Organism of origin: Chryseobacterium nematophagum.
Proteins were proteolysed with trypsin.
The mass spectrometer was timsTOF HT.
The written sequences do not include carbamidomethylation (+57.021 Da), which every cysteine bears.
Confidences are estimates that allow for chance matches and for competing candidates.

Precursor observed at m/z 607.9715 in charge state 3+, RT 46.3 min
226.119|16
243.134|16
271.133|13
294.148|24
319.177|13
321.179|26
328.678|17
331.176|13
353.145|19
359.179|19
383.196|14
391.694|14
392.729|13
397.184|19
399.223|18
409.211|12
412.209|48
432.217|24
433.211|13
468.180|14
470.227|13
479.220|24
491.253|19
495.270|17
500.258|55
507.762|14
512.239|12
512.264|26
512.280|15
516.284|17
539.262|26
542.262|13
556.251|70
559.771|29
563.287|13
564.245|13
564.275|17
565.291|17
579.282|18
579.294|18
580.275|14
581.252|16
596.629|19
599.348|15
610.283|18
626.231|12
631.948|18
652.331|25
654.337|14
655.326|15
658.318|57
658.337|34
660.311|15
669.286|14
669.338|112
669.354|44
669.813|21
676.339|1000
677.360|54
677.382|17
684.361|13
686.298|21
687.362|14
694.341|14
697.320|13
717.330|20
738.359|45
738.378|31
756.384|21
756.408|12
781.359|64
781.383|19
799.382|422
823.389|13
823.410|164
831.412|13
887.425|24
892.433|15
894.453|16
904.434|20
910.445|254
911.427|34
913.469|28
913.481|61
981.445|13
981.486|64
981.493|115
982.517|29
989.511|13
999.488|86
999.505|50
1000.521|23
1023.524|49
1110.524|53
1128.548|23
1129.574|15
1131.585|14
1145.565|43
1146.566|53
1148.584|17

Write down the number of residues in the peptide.
16 residues in total.

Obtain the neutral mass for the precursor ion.
Evaluating 3 × (m/z − 1.00728) gives 1820.893 Da.

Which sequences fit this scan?
* DKPESLEISFPFNGNK [99%]

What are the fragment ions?
b2-H2O 226.119, LE internal 243.134, y7++ 412.209, y4 432.217, b4 470.227, b9-H2O++ 491.253, b9++ 500.258, y9++ 512.264, y5 579.294, b6-H2O 652.331, y6 676.339, b14++ 781.383, b7 799.382, y7 823.410, y8-H2O 892.433, b8-H2O 894.453, y8 910.445, b9-H2O 981.486, b9 999.505, y9 1023.524, b10-H2O 1128.548, b10 1146.566